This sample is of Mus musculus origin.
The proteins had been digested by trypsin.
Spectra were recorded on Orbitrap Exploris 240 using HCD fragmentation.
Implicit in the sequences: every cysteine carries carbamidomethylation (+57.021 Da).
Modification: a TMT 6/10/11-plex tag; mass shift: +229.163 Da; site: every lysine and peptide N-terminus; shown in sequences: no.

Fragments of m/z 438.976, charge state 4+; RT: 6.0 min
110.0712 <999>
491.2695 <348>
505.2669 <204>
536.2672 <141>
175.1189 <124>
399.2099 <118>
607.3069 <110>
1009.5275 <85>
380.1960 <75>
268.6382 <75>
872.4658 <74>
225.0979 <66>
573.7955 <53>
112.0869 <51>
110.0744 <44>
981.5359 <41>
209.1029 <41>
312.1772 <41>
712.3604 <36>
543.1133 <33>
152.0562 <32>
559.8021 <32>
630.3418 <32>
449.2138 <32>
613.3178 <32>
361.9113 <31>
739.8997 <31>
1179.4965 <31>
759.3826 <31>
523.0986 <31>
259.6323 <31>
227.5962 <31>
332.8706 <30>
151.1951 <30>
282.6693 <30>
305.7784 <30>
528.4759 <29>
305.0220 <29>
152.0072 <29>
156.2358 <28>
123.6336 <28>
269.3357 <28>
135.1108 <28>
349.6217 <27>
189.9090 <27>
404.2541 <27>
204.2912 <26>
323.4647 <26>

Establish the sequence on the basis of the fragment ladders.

Precursor m/z 438.976, charge 4+, neutral mass 1751.875 Da.

Reading from the C-terminal end, the y series starts at water plus a proton (19.018):
y1 175.1189: +156.1011 = R
y2 312.1772: +137.0583 = H
y3 399.2099: +87.0327 = S
y4 536.2672: +137.0573 = H
y5 607.3069: +71.0397 = A
Remainder from the last y ion to MH+: 1145.58 = a gap, left open

Take a proton (1.007) as the start and read the b series from the N-terminus:
b? 630.3418: +629.3345 = a gap, left open
b? 759.3826: +129.0408 = E
b? 872.4658: +113.0832 = L/I
b? 1009.5275: +137.0617 = H

From b 1009.5275, y 607.3069 and the neutral mass: 137.06 = H

Combined: [gap 629.3345]ELHHAHSHR. These steps give only the mass of each gap. Read L as L or I.

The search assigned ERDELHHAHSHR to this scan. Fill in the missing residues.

629.3345: [TMT6plex]-ERD, 629.334 by calculation
Its calculated mass is 1751.877 Da, and the precursor gives 1751.875.

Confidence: almost certain
Peaks accounted for: imm(H) (110.0712) | imm(R-NH3) (112.0869) | y1+ (175.1189) | int(HA) (209.1029) | int(HS) (225.0979) | y4-H2O++ (259.6323) | y4++ (268.6382) | y2+ (312.1772) | b4++ (380.1960) | y3+ (399.2099) | b6++ (505.2669) | y4+ (536.2672) | b7++ (573.7955) | y5+ (607.3069) | b3-NH3+ (613.3178) | b3+ (630.3418) | b10-H2O++ (712.3604) | b4+ (759.3826) | b5+ (872.4658) | a6+ (981.5359) | b6+ (1009.5275)